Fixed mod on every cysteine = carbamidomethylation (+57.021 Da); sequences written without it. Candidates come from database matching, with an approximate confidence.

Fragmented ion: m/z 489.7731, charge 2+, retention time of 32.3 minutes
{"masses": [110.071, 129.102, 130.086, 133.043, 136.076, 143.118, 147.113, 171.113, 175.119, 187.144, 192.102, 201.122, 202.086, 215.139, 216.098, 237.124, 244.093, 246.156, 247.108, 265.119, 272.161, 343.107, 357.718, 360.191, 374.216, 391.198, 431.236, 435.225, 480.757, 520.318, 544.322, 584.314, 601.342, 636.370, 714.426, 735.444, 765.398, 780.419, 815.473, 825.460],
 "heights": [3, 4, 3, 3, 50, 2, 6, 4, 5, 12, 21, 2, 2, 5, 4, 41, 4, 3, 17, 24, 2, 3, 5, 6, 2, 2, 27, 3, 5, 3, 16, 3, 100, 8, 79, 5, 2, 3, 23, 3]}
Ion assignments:
y1 +R 175.119
y2 +A 246.156
y3 +Q 374.216
y4 +G 431.236
y5 +L 544.322
y6 +G 601.342
y7 +I 714.426
y7 2+ 357.718
y8 +T 815.473
b2 +YT 265.119
b4 +IG 435.225
y6-NH3 584.314
b2-H2O 247.108
b3-H2O 360.191
a2 237.124
internal IG-CO 143.118
internal IG 171.113
internal TI-CO 187.144
internal TI 215.139
internal TIG 272.161
imm Y 136.076
Interpretation: YTIGLGQAR (confidence 99%)
Modifications: none; Elemental formula: C43H71N13O13; Precursor mass error: +2.3 ppm; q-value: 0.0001; Protein match: Hydroxymethylglutaryl-CoA synthase, cytoplasmic (Hmgcs1, Q8JZK9); Species: Mus musculus

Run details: This sample is of Mus musculus origin. Experimental condition: material: primary myoblasts; genotype: floxed control (Tnf flox); time: 2 days differentiation; extract: cytoplasmic protein fraction. enzyme=trypsin. How were the spectra acquired? On Orbitrap Exploris 480, using HCD.